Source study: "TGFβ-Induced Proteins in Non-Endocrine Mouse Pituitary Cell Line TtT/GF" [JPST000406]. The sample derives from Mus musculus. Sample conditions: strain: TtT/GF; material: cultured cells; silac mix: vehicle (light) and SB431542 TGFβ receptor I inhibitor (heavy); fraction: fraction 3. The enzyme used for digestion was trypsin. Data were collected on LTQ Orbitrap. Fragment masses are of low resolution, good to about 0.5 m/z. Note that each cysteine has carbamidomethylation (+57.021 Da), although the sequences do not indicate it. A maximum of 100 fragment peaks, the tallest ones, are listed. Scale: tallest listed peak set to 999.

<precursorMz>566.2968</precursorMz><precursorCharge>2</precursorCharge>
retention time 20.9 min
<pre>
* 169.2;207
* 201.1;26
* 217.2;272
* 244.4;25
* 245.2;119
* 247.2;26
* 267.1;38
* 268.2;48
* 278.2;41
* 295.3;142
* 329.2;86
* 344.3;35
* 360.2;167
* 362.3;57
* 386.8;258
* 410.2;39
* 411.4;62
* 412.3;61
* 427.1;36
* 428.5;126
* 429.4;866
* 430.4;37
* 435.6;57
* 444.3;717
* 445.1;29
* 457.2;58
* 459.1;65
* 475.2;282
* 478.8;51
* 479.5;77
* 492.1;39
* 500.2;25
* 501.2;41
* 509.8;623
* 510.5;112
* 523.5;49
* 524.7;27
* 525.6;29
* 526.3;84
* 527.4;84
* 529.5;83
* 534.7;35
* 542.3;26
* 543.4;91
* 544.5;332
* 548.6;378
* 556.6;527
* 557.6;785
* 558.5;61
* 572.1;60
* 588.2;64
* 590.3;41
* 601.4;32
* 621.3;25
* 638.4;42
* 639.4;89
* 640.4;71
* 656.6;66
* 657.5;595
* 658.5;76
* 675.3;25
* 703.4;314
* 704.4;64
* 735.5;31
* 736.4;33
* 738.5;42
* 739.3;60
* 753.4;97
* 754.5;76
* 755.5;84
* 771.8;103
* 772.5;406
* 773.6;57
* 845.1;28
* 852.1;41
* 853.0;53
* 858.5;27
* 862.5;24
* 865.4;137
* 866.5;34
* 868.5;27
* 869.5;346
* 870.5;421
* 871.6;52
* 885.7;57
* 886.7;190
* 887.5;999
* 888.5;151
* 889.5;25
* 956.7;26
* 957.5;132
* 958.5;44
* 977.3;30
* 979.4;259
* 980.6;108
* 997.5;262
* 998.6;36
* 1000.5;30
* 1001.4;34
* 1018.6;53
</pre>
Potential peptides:
  LMDDLDR(+6.02)NK(+6.02) (confident)
Modifications: a heavy SILAC label on R7 and a heavy SILAC label on K9
Theoretical neutral mass: 1130.5793 Da
Error: -0.2 ppm
Protein match: Protein S100-A6 (S100a6, P14069)
Residues: 56-64
Protein's organism: Mus musculus
Peaks accounted for: y2 (267.1), y3 (429.4), y4 (544.5), y5 (657.5), y5(2+) (329.2), y6 (772.5), y6(2+) (386.8), y7 (887.5), y7(2+) (444.3), y8 (1018.6), y8(2+) (509.8), b2 (245.2), b3 (360.2), b4 (475.2), b6 (703.4), b7 (865.4), b8 (979.4), y3-18 (411.4), y4-18 (526.3), y4-17 (527.4), y5-18 (639.4), y6-17 (755.5), y7-17 (870.5), b4-18 (457.2), a2 (217.2), precursor-18(2+) (557.6), y3 M+1 (430.4), y5 M+1 (658.5), b6 M+1 (704.4), y6 M+1 (773.6), b7 M+1 (866.5), y7-17 M+1 (871.6), y7 M+1 (888.5), b8 M+1 (980.6)